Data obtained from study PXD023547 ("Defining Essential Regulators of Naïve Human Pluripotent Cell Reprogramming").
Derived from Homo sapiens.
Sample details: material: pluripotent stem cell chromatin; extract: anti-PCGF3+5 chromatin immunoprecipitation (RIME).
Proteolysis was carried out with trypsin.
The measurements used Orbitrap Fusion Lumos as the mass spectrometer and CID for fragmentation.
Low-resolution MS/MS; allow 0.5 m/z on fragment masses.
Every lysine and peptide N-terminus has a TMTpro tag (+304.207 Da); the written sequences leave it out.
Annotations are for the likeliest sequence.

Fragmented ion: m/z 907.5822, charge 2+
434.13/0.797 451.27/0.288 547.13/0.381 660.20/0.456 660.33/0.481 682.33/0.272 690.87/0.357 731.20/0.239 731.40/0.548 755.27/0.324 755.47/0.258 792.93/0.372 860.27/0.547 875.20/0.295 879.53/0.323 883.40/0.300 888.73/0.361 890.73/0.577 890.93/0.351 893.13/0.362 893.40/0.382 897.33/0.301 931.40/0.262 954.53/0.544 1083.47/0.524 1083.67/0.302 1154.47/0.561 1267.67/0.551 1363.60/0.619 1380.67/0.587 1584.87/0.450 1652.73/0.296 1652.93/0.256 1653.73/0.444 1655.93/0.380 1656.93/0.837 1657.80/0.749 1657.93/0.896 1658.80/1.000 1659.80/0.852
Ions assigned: b1 = 434.13; y1 = 451.27; b2 = 547.13; b3 = 660.33; y7++ = 690.87; b4 = 731.40; b5 = 860.27; y2 = 883.40; b6 = 931.40; y3 = 954.53; y4 = 1083.47; y5 = 1154.47; y6 = 1267.67; b7 = 1363.60; y7 = 1380.67
Candidate sequences: {"EILAEAKK": "confident, 99%"}
Calculated mass: 1813.1495 Da; Backbone bonds with an ion: 7 of 7; Source protein: Immunoglobulin G-binding protein A (spa, P38507); Neutral mass: 1813.150 Da